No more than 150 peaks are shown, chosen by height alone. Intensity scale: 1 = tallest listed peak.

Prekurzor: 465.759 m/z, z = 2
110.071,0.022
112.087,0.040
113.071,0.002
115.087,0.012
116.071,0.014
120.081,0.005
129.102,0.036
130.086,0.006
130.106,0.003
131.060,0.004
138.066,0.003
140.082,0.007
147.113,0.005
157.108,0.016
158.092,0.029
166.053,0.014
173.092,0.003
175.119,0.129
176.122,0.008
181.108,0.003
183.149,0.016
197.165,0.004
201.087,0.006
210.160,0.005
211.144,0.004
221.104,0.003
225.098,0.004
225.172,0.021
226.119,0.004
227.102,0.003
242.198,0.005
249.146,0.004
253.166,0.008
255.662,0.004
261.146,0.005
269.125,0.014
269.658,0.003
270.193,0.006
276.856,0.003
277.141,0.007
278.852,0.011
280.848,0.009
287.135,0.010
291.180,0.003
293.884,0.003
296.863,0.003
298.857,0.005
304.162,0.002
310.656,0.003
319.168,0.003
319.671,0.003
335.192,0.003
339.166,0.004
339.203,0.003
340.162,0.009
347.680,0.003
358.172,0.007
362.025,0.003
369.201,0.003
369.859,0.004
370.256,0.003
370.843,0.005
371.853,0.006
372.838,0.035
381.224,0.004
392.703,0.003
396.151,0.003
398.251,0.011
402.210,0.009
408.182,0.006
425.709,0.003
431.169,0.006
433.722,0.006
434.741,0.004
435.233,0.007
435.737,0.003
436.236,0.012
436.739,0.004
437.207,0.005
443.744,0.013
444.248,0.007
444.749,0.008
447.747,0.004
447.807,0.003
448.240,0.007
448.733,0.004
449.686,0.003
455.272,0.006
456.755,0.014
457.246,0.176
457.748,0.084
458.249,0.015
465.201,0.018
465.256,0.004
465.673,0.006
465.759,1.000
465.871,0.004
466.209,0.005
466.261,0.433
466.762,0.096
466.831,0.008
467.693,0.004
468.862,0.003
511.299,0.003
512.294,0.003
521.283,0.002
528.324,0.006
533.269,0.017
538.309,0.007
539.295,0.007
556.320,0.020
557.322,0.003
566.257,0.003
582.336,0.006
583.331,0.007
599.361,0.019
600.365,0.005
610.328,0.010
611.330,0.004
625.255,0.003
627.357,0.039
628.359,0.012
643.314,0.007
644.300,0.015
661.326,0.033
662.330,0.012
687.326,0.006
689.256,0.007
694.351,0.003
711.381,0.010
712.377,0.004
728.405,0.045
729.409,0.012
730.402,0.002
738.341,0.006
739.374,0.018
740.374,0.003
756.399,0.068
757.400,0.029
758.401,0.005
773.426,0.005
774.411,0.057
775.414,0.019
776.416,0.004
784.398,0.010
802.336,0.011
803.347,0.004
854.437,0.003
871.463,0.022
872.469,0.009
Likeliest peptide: RIQGTAER
Probability correct: 99%
Formula: C37H67N15O13 | Explained intensity: 80% | Organism: Dehalobacter restrictus | Precursor neutral mass: 929.503 Da | Order taken from the database: none
Annotated peaks:
y(1) 175.12
y(2) 304.16
y(5) 533.27
y(6) 661.33
y(7) 774.41
b(2) 270.19
b(3) 398.25
b(4) 455.27
b(5) 556.32
b(6) 627.36
b(7) 756.40
y(1)-H2O 157.11
y(1)-NH3 158.09
y(2)-NH3 287.14
y(3)-NH3 358.17
y(6)-H2O 643.31
y(6)-NH3 644.30
b(2)-NH3 253.17
b(3)-NH3 381.22
b(5)-H2O 538.31
b(5)-NH3 539.30
b(5)-H2O²⁺ 269.66
b(6)-NH3 610.33
b(7)-NH3 739.37
a(2) 242.20
a(3) 370.26
a(5) 528.32
a(6) 599.36
a(7) 728.41
precursor-H2O²⁺ 456.76
precursor-NH3²⁺ 457.25
precursor²⁺ 465.76
int(TA) 173.09
int(AE) 201.09
imm. R-NH3 112.09
y(1) iso1 176.12
precursor-NH3²⁺ iso1 457.75
precursor-NH3²⁺ iso2 458.25
precursor²⁺ iso1 466.26
precursor²⁺ iso2 466.76
b(5) iso1 557.32
a(6) iso1 600.37
b(6)-NH3 iso1 611.33
b(6) iso1 628.36
y(6) iso1 662.33
a(7) iso1 729.41
b(7)-NH3 iso1 740.37
b(7) iso1 757.40
b(7) iso2 758.40
y(7) iso1 775.41
y(7) iso2 776.42

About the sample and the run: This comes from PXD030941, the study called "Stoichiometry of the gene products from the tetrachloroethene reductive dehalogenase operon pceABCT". The origin of the sample is Dehalobacter restrictus. Cleaved with trypsin. Peptides were fragmented with HCD and the spectra were recorded on Orbitrap Exploris 480.